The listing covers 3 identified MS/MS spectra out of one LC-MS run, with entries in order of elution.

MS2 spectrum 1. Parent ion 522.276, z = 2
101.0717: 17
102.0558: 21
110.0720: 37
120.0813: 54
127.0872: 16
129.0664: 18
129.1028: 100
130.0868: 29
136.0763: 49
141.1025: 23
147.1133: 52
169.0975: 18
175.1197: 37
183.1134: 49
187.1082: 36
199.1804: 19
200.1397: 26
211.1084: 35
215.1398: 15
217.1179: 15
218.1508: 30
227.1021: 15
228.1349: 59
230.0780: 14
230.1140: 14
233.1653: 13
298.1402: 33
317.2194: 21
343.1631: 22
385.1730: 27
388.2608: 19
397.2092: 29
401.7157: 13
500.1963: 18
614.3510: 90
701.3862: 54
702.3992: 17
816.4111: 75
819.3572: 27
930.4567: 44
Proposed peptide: LNDSPEAVAK [0.99]
Matched intensity: 61% | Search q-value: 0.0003 | Neutral mass: 1042.537 Da | Order taken from the database: P5-E6
Interpreted peaks: 147.11: y1+ +K | 218.15: y2+ +A | 317.22: y3+ +V | 388.26: y4+ +A | 614.35: y6+ +PE | 701.39: y7+ +S | 816.41: y8+ +D | 930.46: y9+ +N | 228.13: b2+ +LN | 343.16: b3+ +D | 129.10: y1-H2O+ | 130.09: y1-NH3+ | 211.11: b2-NH3+ | 200.14: a2+ | 227.10: int. PE | 230.08: int. ND | 298.14: int. PEA | 385.17: int. SPEA | 397.21: int. PEAV | 102.06: immonium E

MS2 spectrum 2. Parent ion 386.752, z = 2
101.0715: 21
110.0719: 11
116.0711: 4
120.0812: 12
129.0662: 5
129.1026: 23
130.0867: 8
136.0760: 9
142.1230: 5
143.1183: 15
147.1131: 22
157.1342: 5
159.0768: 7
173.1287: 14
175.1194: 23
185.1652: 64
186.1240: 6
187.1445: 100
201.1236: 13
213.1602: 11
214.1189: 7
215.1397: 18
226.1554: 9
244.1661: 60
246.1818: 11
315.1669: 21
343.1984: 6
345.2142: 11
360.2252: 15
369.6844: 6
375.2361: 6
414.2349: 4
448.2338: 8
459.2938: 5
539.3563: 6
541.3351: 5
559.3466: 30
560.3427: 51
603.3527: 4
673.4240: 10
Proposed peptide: VITVNVK [0.95]
Matched intensity: 37% | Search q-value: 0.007 | Neutral mass: 771.489 Da | Order taken from the database: none
Interpreted peaks: 147.11: y1+ +K | 246.18: y2+ +V | 360.23: y3+ +N | 459.29: y4+ +V | 560.34: y5+ +T | 673.42: y6+ +I | 213.16: b2+ +VI | 129.10: y1-H2O+ | 130.09: y1-NH3+ | 343.20: y3-NH3+ | 185.17: a2+ | 315.17: int. TVN | 414.23: int. TVNV

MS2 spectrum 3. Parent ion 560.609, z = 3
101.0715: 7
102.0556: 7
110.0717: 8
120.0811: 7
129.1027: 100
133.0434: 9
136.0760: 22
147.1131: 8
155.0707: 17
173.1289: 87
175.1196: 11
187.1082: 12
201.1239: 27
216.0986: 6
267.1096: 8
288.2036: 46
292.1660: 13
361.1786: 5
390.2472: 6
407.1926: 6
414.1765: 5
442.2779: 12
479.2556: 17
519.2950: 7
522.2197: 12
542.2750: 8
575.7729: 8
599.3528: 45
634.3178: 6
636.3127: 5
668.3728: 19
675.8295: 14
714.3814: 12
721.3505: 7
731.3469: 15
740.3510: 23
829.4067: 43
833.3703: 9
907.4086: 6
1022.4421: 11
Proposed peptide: SLESLKDDASDESRK [0.99]
Matched intensity: 48% | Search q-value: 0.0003 | Neutral mass: 1678.805 Da | Order taken from the database: S1-L2, S4-L5, D8-A9, S13-R14
Interpreted peaks: 147.11: y1+ +K | 390.25: y3+ +SR | 519.30: y4+ +E | 634.32: y5+ +D | 721.35: y6+ +S | 361.18: y6++ | 907.41: y8+ +DA | 1022.44: y9+ +D | 575.77: y10++ +K | 675.83: y12++ +SL | 740.35: y13++ +E | 201.12: b2+ +SL | 129.10: y1-H2O+ | 731.35: y13-H2O++ | 173.13: a2+ | 102.06: immonium E
Probable co-eluting peptide: YKDDPVDLR (2+, m/z 560.79): 175.12: y1+ | 288.20: y2+ | 292.17: b2+ | 407.19: b3+ | 522.22: b4+ | 599.35: y5+ | 714.38: y6+ | 829.41: y7+ | 833.37: b7+

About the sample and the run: Proteolysis: trypsin. For these measurements the instrument was Q Exactive and fragmentation was done by HCD.